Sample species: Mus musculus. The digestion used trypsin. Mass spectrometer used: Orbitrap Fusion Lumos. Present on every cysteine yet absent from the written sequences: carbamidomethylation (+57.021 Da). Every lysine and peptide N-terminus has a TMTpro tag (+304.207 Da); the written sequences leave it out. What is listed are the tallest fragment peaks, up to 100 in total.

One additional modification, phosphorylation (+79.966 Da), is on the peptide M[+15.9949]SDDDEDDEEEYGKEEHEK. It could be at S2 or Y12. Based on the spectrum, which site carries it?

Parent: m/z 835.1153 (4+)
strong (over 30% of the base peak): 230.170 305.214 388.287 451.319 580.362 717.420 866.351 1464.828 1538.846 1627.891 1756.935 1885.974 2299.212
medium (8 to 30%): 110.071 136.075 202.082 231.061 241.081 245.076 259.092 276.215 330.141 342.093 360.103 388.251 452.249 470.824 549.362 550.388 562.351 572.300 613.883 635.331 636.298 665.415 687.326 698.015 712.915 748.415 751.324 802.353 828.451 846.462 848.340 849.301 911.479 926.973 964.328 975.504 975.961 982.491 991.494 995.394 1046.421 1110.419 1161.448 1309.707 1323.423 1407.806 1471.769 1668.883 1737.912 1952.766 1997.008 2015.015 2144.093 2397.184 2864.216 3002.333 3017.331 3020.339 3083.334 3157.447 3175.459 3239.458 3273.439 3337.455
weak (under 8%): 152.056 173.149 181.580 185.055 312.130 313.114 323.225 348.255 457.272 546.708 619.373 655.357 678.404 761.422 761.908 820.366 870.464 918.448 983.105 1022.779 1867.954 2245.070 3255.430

Answer: S2 (M[+15.9949]S[+79.9663]DDDEDDEEEYGKEEHEK). The signal assigned to y8 at 1627.891, y9 at 1756.935 and y10 at 1885.974 is compatible with S2 and not with Y12.

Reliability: near certain
What each peak is: 110.071: imm. H | 136.075: imm. Y | 231.061: internal DD | 241.081: internal EE-18 | 245.076: internal DE | 259.092: internal EE | 305.214: whole tag | 342.093: internal DDE-18 | 360.103: internal DDE | 451.319: y1 | 452.249: b1 | 562.351: y2-18 | 580.362: y2 | 619.373: internal GKE | 636.298: b3-98 | 717.420: y3 | 748.415: internal GKEE | 751.324: b4-98 | 828.451: y4-18 | 846.462: y4 | 849.301: b4 | 866.351: b5-98 | 870.464: y9-17^2 | 964.328: b5 | 975.504: y5 | 995.394: b6-98 | 1110.419: b7-98 | 1323.423: b8 | 1407.806: y6 | 1464.828: y7 | 1627.891: y8 | 1756.935: y9 | 1867.954: y10-18 | 1885.974: y10 | 1997.008: y11-18 | 2015.015: y11 | 2245.070: y13